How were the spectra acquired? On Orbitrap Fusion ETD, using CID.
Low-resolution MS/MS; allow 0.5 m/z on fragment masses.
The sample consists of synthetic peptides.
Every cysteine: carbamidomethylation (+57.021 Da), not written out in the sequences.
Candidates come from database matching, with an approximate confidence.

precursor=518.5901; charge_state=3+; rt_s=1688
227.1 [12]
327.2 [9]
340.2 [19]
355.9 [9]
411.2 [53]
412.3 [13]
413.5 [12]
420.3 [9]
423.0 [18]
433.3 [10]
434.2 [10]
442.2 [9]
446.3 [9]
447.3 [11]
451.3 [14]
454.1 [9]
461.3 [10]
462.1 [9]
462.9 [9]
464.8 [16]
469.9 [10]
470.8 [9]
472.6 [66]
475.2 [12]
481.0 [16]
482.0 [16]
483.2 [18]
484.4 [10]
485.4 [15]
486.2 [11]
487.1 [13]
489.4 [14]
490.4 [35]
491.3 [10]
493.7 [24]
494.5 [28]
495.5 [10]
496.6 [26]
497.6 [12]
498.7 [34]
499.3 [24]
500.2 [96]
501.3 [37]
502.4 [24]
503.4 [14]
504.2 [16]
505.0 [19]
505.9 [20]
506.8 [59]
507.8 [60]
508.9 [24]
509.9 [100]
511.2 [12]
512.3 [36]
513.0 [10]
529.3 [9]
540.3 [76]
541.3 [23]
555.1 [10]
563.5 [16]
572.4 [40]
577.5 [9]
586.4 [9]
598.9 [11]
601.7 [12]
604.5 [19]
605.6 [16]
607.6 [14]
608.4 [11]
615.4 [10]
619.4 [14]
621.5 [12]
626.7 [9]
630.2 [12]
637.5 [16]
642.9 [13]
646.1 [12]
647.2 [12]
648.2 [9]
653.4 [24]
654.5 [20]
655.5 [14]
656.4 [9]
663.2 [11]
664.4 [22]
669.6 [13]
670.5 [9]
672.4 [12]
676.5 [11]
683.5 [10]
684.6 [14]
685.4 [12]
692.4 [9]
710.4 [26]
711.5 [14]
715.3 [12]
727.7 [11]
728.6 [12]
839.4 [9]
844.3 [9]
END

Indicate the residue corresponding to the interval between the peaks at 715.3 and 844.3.
The match is glutamate (E): gap 129.0, residue mass 129.0.

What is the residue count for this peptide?
Peptide length = 16 residues.

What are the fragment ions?
y2 = 227.1; y3 = 340.2; y4 = 411.2; y5 = 540.3; y6 = 653.4; y7 = 710.4; y8 = 839.4; y8(2+) = 420.3; y11(2+) = 577.5; b6 = 529.3; b8 = 715.3; b9 = 844.3; b10(2+) = 451.3; b11(2+) = 507.8; b12(2+) = 572.4; b14(2+) = 664.4; b6-18 = 511.2; y4 13C = 412.3; y5 13C = 541.3; y7 13C = 711.5

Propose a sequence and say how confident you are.
1. GKGASQGEEGLEALAH: high, 99%

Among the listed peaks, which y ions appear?
y2, y3, y4, y5, y6, y7, y8 and y11.

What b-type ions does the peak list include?
b6, b8, b9, b10, b11, b12 and b14.

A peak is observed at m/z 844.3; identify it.
m/z 844.3: b9, the first 9 residues (GKGASQGEE), charge 1+.